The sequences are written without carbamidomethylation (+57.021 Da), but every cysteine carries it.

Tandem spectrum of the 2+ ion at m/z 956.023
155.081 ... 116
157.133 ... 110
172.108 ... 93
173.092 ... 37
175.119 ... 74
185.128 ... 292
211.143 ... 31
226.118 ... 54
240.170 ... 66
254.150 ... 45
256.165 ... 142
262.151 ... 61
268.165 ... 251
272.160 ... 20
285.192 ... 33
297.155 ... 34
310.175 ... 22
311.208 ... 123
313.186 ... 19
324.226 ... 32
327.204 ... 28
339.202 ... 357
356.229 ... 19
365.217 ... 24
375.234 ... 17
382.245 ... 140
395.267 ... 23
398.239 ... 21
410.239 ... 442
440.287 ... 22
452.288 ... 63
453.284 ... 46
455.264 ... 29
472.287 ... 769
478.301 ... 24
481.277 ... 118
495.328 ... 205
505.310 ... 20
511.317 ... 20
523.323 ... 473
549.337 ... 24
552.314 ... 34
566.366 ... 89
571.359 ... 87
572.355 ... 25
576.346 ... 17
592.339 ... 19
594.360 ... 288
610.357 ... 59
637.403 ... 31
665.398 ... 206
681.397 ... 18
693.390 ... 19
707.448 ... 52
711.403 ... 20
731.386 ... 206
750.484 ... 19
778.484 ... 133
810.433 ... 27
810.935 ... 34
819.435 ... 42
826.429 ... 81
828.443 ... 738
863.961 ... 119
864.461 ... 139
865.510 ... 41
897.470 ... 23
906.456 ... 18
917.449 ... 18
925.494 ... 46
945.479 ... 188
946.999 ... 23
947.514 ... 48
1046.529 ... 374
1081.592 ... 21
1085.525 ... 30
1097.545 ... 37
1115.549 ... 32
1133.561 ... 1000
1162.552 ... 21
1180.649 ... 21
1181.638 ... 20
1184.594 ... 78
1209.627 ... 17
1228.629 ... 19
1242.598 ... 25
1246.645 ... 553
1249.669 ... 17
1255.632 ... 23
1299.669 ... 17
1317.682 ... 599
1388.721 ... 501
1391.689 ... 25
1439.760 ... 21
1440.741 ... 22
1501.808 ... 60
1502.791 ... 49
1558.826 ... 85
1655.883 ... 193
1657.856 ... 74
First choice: ALAPGLAALSTDVCVPISR - very strong, 99%
Mods: only the fixed ones
Formula: C83H143N23O26S
Theoretical neutral mass: 1910.0295 Da
Share of listed intensity explained: 84%
Bond coverage: 17 of 18
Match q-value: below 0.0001
Precursor neutral mass: 1910.031 Da
Assigned peaks: {"1133.561": "y10", "472.287": "y4", "828.443": "y16^2+", "1317.682": "y12", "1246.645": "y11", "1388.721": "y13", "523.323": "b6", "410.239": "b5", "1046.529": "y9", "339.202": "int LAPG", "185.128": "b2", "594.360": "b7", "268.165": "int PGL", "665.398": "b8", "731.386": "y6", "495.328": "a6", "1655.883": "y16", "945.479": "y8", "256.165": "b3", "382.245": "a5", "864.461": "y17^2+ isotope", "778.484": "b9", "863.961": "y17^2+", "155.081": "int PG", "157.133": "a2", "566.366": "a7", "571.359": "y5", "1558.826": "y15", "175.119": "y1", "262.151": "y2", "1501.808": "y14", "226.118": "int APG", "947.514": "precursor-17^2+", "254.150": "int ALS-18", "819.435": "y16-18^2+", "865.510": "b10", "1115.549": "y10-18", "211.143": "int PI", "637.403": "a8", "455.264": "y4-17", "1439.760": "b15", "1180.649": "b13", "1081.592": "b12", "505.310": "b6-18", "272.160": "int ALS", "1228.629": "y11-18", "313.186": "int GLAA", "750.484": "a9", "1299.669": "y12-18", "576.346": "b7-18", "375.234": "y3"}

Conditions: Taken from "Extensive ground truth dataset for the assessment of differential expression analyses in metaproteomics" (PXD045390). Proteins were cut into peptides with trypsin. Instrument = Orbitrap Exploris 480; fragmentation = HCD.